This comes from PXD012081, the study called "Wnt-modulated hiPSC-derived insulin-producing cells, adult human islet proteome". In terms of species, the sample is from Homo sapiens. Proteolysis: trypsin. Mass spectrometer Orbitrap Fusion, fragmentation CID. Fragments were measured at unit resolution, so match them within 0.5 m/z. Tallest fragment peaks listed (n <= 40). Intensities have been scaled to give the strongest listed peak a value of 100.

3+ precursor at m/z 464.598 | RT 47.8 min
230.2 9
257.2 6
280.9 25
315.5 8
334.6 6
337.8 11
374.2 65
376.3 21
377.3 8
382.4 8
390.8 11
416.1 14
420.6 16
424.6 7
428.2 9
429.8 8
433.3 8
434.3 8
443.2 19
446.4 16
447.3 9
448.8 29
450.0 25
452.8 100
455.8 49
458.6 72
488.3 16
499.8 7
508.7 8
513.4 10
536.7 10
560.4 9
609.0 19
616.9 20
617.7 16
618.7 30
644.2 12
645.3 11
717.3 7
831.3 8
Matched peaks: precursor-H2O³⁺ (458.6), y6²⁺ or b5²⁺ (416.1), b4 (717.3)
Potential peptides: {"[+229.1629]-MSIRNWVTR": "45%"}